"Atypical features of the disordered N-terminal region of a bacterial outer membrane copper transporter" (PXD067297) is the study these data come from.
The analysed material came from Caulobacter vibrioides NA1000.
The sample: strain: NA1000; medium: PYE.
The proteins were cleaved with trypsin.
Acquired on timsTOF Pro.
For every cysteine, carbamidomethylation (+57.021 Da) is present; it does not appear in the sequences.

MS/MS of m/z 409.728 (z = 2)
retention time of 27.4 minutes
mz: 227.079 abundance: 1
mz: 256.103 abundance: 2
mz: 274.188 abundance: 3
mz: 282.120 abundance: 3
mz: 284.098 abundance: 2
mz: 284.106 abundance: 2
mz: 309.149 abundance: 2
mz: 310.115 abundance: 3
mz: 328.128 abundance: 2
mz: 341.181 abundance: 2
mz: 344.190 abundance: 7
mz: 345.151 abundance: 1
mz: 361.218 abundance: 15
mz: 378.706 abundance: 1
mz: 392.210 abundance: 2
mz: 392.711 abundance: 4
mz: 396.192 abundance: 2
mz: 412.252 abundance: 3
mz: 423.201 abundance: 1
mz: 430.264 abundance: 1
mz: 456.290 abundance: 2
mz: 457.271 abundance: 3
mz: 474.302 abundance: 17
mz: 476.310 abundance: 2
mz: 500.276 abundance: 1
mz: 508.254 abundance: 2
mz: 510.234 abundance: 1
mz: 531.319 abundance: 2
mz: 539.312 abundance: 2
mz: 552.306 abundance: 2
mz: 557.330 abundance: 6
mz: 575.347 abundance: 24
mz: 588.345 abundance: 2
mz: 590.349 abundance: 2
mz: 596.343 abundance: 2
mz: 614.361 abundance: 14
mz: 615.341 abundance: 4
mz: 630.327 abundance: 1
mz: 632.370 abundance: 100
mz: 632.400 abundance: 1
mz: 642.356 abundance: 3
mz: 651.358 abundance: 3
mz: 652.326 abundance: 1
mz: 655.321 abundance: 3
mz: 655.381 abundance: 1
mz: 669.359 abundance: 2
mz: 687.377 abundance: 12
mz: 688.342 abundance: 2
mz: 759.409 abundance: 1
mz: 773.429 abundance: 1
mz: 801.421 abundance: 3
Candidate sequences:
1. WGTLSVR (very high, 99%)
Monoisotopic mass: 817.4446 Da
Matched intensity: 69%
Cleavages seen: 5 of 6
Protein match: TonB-dependent receptor (CCNA_02910, A0A0H3CBS1)
Protein's organism: Caulobacter vibrioides
Precursor neutral mass: 817.441 Da
Ion assignments: 274.188 -> y2 | 344.190 -> y3-NH3 | 345.151 -> b3 | 361.218 -> y3 | 456.290 -> y4-H2O | 457.271 -> y4-NH3 | 474.302 -> y4 | 557.330 -> y5-H2O | 575.347 -> y5 | 614.361 -> y6-H2O | 615.341 -> y6-NH3 | 632.370 -> y6